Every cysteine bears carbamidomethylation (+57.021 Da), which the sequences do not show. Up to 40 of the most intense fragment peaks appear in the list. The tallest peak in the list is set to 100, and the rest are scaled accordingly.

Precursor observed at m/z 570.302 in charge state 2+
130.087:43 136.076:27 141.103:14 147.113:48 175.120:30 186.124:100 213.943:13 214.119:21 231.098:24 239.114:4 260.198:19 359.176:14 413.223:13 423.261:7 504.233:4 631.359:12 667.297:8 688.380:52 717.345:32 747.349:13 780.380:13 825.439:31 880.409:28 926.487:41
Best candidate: NVTHGHAYIK
Probability: 99%
Modified residues: none
Molecular formula: C51H78N16O14
Neutral mass: 1138.589 Da
Residues the ladder does not order: N1-V2, H6-A7
Peak assignments: 147.113 y1; 260.198 y2; 423.261 y3; 631.359 y5; 688.380 y6; 825.439 y7; 413.223 y7 2+; 926.487 y8; 214.119 b2; 717.345 b7; 359.176 b7 2+; 880.409 b8; 130.087 y1-NH3; 186.124 a2; 239.114 TH internal; 136.076 Imm-Y

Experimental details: Proteolysis: trypsin. Run on Q Exactive HF.